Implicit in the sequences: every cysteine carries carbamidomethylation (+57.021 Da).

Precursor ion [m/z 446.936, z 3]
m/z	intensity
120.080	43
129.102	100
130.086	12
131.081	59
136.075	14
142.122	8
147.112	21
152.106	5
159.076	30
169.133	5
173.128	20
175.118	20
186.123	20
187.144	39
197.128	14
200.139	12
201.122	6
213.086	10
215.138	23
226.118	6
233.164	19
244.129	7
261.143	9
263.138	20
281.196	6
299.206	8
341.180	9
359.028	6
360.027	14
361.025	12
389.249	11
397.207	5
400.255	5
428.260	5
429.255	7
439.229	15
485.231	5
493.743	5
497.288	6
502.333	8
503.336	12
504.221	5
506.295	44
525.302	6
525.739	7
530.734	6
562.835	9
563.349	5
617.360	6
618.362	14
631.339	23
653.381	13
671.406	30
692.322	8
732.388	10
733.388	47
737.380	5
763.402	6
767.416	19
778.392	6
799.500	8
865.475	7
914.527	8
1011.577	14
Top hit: LTLPDKPGELKK, probability 0.99
Share of listed intensity explained: 36%; Backbone bonds with an ion: 6 of 11; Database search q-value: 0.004; Protein: Mg/Co/Ni transporter MgtE with CBS domain (Ferpe_1501, H9UDH7); Position in protein: 131-142; Precursor neutral mass: 1337.786 Da; Cleavage: one end was not made by the enzyme; Residues the ladder does not order: L1-T2, P7-K11
Annotation: [(147.112, "y1 +K"), (671.406, "y6"), (799.500, "y7 +K"), (400.255, "y7++"), (914.527, "y8 +D"), (1011.577, "y9 +P"), (506.295, "y9++"), (562.835, "y10++ +L"), (215.138, "b2 +LT"), (129.102, "y1-H2O"), (130.086, "y1-NH3"), (497.288, "y9-H2O++"), (197.128, "b2-H2O"), (187.144, "a2"), (341.180, "internal-PDK"), (397.207, "internal-PGEL"), (525.302, "internal-PGELK")]

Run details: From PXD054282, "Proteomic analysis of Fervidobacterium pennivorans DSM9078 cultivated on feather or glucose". Sample origin: Fervidobacterium pennivorans DSM 9078. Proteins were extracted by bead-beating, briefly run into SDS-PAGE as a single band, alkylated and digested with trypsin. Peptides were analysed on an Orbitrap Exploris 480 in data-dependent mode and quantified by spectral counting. Conditions of this sample: strain: DSM 9078; genome: CP003260. Digest: trypsin. Which instrument? Orbitrap Exploris 480.